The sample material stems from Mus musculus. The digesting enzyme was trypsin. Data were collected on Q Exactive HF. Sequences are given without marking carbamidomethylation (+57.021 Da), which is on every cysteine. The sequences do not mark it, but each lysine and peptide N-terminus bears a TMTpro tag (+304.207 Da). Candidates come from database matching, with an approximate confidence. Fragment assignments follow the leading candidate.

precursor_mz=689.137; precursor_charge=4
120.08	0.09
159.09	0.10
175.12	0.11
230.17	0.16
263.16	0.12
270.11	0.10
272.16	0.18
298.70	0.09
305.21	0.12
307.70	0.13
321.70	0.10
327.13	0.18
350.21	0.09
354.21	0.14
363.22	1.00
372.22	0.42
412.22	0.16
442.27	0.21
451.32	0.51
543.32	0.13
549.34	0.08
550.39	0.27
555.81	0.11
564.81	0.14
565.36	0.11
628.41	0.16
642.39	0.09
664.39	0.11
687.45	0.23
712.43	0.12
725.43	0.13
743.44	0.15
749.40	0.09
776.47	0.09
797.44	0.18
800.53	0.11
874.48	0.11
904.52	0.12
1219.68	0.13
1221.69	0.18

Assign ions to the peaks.
451.32 = y1 +K, 550.39 = y2 +V, 687.45 = y3 +H, 800.53 = y4 +L, 664.39 = y9^2, 442.27 = b1 +H, 543.32 = b2 +T, 272.16 = b2^2, 642.39 = b3 +V, 321.70 = b3^2, 743.44 = b4 +T, 372.22 = b4^2, 874.48 = b5 +M, 263.16 = b2-18^2, 725.43 = b4-18, 363.22 = b4-18^2, 270.11 = internal PGD, 327.13 = internal PGDG, 305.21 = intact tag

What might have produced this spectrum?
HTVTMIPGDGIGPELMLHVK (0.99)

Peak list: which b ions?
b1, b2, b3, b4 and b5.

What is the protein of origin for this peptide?
Isocitrate dehydrogenase [NAD] subunit gamma 1, mitochondrial (Idh3g, P70404), residues 55 to 74.

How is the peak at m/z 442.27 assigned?
The peak at m/z 442.27 is b1: the first residue (H), charge 1+.

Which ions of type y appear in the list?
y1, y2, y3, y4 and y9.